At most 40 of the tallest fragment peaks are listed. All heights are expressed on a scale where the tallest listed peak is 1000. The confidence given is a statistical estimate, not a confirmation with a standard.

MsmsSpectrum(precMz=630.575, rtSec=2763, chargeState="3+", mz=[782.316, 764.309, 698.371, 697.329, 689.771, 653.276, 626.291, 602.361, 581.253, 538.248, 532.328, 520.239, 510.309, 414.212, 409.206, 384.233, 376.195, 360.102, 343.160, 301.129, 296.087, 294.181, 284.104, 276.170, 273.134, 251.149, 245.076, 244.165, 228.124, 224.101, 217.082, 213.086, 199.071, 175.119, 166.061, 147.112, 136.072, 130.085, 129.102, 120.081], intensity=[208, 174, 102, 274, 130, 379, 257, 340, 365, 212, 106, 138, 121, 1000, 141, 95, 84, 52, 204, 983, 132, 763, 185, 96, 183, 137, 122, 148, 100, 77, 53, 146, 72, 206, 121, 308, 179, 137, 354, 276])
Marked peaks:
b3 414.212
b2 301.129
y2 294.181
y5 653.276
y1-H2O 129.102
y1 147.112
immonium F 120.081
b6 697.329
b5 626.291
y4 538.248
y6 782.316
a2 273.134
y6-H2O 764.309
PD internal 213.086
y3 409.206
y4-H2O 520.239
y1-NH3 130.085
HL internal 251.149
y12-H3PO4 2+ 689.771
DE internal 245.076
y2-H2O 276.170
DE-CO internal 217.082
DED internal 360.102
Peptide: YHLPDAES[Phospho]DEDEDFK
Confidence in the match: very strong, 99%
Mods: phosphorylation on S8
Molecular formula: C78H109N18O35P
Calculated monoisotopic mass: 1888.7040 Da
Cleavages seen: 10 of 14
Source protein: Septin-2 (SEPTIN2, Q15019)
Residues: 211-225
Taxon: Homo sapiens
Residues the ladder does not order: Y1-H2, P4-D5, E7-D9

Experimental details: The sample is from Homo sapiens. The sample: material: cancer cell line. Protease: trypsin. Analysis was carried out on Q Exactive Plus.